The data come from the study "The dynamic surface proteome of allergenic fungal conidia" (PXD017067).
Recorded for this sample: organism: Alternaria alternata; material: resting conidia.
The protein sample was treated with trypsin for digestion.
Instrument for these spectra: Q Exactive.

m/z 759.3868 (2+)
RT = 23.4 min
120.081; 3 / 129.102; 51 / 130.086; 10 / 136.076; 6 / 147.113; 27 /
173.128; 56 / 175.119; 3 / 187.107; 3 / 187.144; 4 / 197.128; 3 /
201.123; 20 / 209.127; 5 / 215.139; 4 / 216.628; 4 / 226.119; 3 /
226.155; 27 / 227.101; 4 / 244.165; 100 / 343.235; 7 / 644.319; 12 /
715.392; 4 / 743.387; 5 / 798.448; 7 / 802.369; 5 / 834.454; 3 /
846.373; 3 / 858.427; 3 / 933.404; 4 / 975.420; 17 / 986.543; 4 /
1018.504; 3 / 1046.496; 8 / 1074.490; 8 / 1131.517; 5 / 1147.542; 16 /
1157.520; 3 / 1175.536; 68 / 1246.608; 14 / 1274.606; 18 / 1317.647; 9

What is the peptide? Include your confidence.
TVTDDNRMLEVPK (prob. 0.99)

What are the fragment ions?
129.102 y1-H2O+ | 130.086 y1-NH3+ | 147.113 y1+ | 173.128 a2+ | 197.128 internal-VP | 201.123 b2+ | 226.155 y2-H2O+ | 244.165 y2+ | 343.235 y3+ | 802.369 b7+ | 933.404 b8+ | 986.543 y8+ | 1018.504 a9+ | 1046.496 b9+ | 1147.542 a10+ | 1157.520 b10-H2O+ | 1175.536 b10+ | 1246.608 a11+ | 1274.606 b11+ | 1317.647 y11+

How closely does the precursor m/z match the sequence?
theoretical_mz=759.3850; error=+2.3 ppm.

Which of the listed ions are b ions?
b2, b7, b8, b9, b10 and b11.